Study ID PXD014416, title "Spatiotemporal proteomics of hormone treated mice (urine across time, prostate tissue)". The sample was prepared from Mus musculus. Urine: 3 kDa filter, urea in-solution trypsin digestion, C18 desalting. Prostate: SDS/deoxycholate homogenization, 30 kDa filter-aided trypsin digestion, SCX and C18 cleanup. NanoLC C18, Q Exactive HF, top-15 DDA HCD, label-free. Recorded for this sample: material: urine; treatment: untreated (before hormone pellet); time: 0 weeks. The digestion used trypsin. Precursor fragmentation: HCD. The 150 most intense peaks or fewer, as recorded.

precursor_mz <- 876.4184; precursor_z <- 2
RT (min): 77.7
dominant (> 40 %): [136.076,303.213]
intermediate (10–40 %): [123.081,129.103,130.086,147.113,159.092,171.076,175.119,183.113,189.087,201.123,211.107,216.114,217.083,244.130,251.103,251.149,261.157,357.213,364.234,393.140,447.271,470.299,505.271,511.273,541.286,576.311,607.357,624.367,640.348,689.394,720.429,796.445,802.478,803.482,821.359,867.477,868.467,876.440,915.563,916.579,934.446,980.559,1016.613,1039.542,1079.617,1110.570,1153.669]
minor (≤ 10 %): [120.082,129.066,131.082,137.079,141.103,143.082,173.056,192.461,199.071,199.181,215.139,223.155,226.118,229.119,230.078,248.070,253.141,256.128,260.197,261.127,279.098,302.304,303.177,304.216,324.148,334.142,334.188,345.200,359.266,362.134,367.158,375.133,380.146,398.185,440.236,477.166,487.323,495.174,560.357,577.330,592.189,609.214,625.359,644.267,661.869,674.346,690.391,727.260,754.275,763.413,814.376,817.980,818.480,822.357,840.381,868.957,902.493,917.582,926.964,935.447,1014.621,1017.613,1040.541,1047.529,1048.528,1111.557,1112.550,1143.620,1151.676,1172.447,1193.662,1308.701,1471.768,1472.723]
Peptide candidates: not identified
Measured neutral mass: 1750.822 Da